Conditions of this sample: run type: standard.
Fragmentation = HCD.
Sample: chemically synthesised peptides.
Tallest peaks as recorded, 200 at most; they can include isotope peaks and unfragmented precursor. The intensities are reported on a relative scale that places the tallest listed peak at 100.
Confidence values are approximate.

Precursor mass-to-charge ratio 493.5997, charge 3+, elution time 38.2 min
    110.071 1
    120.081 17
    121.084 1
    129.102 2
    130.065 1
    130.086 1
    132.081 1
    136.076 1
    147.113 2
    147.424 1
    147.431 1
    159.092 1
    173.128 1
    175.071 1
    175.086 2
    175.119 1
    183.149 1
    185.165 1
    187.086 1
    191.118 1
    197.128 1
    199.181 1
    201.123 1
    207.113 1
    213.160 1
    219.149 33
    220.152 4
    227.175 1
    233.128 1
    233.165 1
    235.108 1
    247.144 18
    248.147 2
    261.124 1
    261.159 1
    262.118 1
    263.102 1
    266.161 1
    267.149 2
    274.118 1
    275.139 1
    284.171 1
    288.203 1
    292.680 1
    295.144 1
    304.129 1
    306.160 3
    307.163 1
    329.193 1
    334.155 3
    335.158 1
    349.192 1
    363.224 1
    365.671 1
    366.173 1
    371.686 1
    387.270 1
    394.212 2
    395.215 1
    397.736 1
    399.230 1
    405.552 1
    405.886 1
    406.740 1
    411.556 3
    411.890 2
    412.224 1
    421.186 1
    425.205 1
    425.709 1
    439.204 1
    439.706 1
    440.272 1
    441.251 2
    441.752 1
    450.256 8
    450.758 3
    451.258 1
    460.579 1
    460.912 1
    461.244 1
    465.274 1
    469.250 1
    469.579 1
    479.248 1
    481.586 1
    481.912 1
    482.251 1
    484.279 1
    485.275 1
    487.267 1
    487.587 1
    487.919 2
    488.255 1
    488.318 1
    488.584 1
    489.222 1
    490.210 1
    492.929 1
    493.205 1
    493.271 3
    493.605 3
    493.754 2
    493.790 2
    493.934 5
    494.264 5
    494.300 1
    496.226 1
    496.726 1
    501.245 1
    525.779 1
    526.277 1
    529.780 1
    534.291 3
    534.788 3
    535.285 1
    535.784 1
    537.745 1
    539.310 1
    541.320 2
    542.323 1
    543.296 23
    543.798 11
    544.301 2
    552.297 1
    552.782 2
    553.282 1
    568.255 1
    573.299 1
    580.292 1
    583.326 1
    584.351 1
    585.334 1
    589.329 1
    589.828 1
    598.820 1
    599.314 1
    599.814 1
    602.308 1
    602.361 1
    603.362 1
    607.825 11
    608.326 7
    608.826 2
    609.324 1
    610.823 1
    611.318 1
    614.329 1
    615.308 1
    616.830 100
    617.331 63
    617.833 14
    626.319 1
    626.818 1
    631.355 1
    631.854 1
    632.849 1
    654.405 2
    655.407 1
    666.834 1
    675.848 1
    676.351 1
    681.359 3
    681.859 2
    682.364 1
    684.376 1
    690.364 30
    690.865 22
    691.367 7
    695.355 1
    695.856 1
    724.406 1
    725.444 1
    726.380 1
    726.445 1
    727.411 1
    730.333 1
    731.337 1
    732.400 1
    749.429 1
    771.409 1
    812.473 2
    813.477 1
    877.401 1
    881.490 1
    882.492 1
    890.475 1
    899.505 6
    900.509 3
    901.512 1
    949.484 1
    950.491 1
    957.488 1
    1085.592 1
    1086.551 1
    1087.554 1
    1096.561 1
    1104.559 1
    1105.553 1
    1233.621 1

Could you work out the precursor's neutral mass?
With 1.00728 as the proton mass, (m/z − 1.00728) × 3 = 1477.777 Da.

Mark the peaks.
y1 at 147.113; y2 at 284.171; y3 at 440.272; y4 at 541.320; y5 at 654.405; y6 at 725.444; y6++ at 363.224; y7 at 812.473; y7++ at 406.740; y8 at 899.505; y8++ at 450.256; y9 at 1085.592; y9++ at 543.296; y10++ at 616.830; y10+++ at 411.556; y11++ at 690.364; y11+++ at 460.579; b2 at 247.144; b3 at 394.212; b4 at 580.292; y1-H2O at 129.102; y1-NH3 at 130.086; y2-H2O at 266.161; y7-H2O++ at 397.736; y8-H2O at 881.490; y8-H2O++ at 441.251; y9-H2O++ at 534.291; y10-H2O++ at 607.825; y11-H2O++ at 681.359; a2 at 219.149; a4 at 552.297; precursor+++ at 493.605; int SS at 175.071; int FF-CO at 267.149; int WS at 274.118; int FF at 295.144; int FW-CO at 306.160; int FW at 334.155; int TRH at 395.215; int FWS at 421.186; int FFWS at 568.255; immonium H at 110.071; immonium F at 120.081; immonium W at 159.092; immonium F M+1 at 121.084; a2 M+1 at 220.152; b2 M+1 at 248.147; int FW-CO M+1 at 307.163; int FW M+1 at 335.158; y10+++ M+1 at 411.890; y10+++ M+2 at 412.224; y8-H2O++ M+1 at 441.752; y8++ M+1 at 450.758; y8++ M+2 at 451.258; y11+++ M+1 at 460.912; y11+++ M+2 at 461.244; y9-H2O++ M+1 at 534.788; y9-H2O++ M+2 at 535.285; y9-H2O++ M+3 at 535.784; y4 M+1 at 542.323; y9++ M+1 at 543.798; y9++ M+2 at 544.301; y10-H2O++ M+1 at 608.326; y10-H2O++ M+2 at 608.826; y10-H2O++ M+3 at 609.324; y10++ M+1 at 617.331; y10++ M+2 at 617.833; y5 M+1 at 655.407; y11-H2O++ M+1 at 681.859; y11-H2O++ M+2 at 682.364; y11++ M+1 at 690.865; y11++ M+2 at 691.367; y6 M+1 at 726.445; y7 M+1 at 813.477; y8-H2O M+1 at 882.492; y8 M+1 at 900.509; y8 M+2 at 901.512

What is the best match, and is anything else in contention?
VFFWSSALTRHK (very high)